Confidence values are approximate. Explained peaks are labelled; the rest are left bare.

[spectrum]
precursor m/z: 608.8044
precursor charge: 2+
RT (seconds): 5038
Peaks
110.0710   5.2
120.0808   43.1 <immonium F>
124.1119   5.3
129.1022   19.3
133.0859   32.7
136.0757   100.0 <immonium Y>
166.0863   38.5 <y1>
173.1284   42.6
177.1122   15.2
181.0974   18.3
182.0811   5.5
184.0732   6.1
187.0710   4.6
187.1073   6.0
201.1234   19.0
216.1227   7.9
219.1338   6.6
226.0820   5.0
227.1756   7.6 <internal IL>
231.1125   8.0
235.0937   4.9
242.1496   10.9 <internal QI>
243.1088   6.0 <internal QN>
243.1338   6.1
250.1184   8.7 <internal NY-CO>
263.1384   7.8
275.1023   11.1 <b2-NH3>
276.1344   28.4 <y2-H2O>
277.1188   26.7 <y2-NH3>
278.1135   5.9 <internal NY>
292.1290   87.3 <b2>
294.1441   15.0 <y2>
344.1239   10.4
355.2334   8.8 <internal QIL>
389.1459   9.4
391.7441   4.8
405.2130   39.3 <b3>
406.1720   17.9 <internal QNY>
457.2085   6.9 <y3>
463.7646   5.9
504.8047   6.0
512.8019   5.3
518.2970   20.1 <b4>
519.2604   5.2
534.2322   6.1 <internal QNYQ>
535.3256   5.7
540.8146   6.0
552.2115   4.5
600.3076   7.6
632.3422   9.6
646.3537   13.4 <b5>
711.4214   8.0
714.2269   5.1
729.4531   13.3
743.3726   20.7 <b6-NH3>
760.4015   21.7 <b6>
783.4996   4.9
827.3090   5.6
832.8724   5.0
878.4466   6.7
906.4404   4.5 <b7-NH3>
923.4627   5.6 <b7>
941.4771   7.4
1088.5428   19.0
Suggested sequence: YQILQNYQF
Match confidence: high, 99%
Mods: none
Formula: C58H81N13O16
Calculated mass: 1215.5924 Da
Error: +1.5 ppm
Intensity explained: 59%
Cleavages seen: 7 of 8
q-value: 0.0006
From protein: Exportin-T (XPOT, O43592)
Protein positions: 188-196
Protein's organism: Homo sapiens
Measured neutral mass: 1215.594 Da

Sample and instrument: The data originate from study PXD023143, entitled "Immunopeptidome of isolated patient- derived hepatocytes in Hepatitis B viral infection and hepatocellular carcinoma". Species: Homo sapiens. Sample details: extract: HLA-I bound peptides (immunoprecipitation). Was there a digestion step? No, the peptides were measured without protease treatment. Instrument: Orbitrap Fusion Lumos (fragmentation by HCD).